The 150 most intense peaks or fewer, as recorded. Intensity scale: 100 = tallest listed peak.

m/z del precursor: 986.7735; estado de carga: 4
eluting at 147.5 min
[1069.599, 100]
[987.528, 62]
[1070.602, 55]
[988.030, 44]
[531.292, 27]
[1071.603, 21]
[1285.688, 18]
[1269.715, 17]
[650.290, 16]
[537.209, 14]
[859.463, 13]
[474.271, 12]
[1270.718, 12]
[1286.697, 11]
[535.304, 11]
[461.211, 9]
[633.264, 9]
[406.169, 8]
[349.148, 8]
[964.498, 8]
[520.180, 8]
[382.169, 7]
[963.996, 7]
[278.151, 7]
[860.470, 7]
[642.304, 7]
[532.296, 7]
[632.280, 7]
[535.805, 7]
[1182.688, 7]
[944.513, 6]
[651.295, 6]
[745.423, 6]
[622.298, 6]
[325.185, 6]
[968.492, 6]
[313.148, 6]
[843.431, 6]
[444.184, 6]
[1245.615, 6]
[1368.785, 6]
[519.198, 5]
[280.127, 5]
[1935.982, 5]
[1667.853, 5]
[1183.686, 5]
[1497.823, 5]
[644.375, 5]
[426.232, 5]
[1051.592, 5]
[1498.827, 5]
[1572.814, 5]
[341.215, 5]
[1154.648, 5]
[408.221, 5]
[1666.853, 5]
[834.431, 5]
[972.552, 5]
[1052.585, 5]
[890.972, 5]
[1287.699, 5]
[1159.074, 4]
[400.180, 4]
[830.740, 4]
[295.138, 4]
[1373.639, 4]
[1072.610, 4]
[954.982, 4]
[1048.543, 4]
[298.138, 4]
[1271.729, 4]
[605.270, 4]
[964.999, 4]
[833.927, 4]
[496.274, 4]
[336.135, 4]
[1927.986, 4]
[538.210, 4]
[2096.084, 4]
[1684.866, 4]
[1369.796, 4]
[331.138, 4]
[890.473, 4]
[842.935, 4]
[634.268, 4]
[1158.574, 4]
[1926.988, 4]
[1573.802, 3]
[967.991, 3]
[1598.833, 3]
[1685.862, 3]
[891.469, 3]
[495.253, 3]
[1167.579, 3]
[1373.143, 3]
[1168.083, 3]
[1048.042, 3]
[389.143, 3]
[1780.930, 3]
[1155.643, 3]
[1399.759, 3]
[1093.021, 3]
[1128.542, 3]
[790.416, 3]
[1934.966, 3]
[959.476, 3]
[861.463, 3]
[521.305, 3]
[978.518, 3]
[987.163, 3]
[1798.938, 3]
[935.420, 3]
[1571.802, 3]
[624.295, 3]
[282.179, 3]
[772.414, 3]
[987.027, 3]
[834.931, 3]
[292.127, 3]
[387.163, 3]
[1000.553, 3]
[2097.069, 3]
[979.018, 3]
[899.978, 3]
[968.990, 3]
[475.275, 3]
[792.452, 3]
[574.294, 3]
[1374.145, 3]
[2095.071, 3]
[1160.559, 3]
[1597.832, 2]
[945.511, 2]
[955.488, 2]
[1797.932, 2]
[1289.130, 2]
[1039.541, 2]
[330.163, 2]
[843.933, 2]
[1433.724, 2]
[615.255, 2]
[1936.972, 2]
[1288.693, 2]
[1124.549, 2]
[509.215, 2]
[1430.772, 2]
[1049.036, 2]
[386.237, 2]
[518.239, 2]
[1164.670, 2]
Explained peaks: 278.151 (y2 +MK) | 474.271 (y4 +PV) | 531.292 (y5 +G) | 644.375 (y6 +I) | 745.423 (y7 +T) | 859.463 (y8 +N) | 972.552 (y9 +I) | 1069.599 (y10 +P) | 535.304 (y10²⁺) | 1182.688 (y11 +L) | 1269.715 (y12 +S) | 1368.785 (y13 +V) | 1497.823 (y14 +E) | 349.148 (b3 +NSF) | 406.169 (b4 +G) | 537.209 (b5 +M) | 650.290 (b6 +I) | 935.420 (b9 +PTS) | 1934.966 (b18) | 967.991 (b18²⁺) | 1167.579 (b22²⁺) | 1051.592 (y10-H2O) | 1164.670 (y11-H2O) | 331.138 (b3-H2O) | 389.143 (b4-NH3) | 519.198 (b5-H2O) | 520.180 (b5-NH3) | 632.280 (b6-H2O) | 633.264 (b6-NH3) | 959.476 (b18-NH3²⁺) | 1158.574 (b22-H2O²⁺) | 509.215 (a5) | 622.298 (a6) | 292.127 (int. SFG) | 295.138 (int. PSQ-H2O) | 313.148 (int. PSQ) | 325.185 (int. PIN) | 330.163 (int. SIE) | 336.135 (int. FGM) | 400.180 (int. PSQS) | 426.232 (int. PINT) | 496.274 (int. PTSPL) | 642.304 (int. PSQSIE) | 475.275 (y4+i) | 532.296 (y5+i) | 535.805 (y10²⁺+i) | 538.210 (b5+i) | 634.268 (b6-NH3+i) | 651.295 (b6+i) | 860.470 (y8+i) | 968.492 (b18²⁺+i) | 968.990 (b18²⁺+2i) | 1070.602 (y10+i) | 1071.603 (y10+2i) | 1072.610 (y10+3i) | 1159.074 (b22-H2O²⁺+i) | 1168.083 (b22²⁺+i) | 1183.686 (y11+i) | 1270.718 (y12+i) | 1271.729 (y12+2i) | 1369.796 (y13+i) | 1498.827 (y14+i) | 1935.982 (b18+i) | 1936.972 (b18+2i)
ID: NSFGMIPTSPLPIHTPLMPSQSIEVSLPINTIGPVMK (0.99)
Modified residues: none; Calculated monoisotopic mass: 3943.0661 Da; Matched intensity: 56%; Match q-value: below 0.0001; Source protein: AP complex subunit beta (AP2B1, A0A671WDN0); Protein positions: 776-812

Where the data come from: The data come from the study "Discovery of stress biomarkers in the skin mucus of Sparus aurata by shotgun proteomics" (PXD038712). The sample comes from Sparus aurata. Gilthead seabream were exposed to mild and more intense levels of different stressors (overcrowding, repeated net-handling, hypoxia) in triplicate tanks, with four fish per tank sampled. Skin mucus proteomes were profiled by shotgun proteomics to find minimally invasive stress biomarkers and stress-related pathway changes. Sample details: material: skin mucus; treatment: hypoxia. Peptides were produced with trypsin as the protease. Spectrometer: Q Exactive.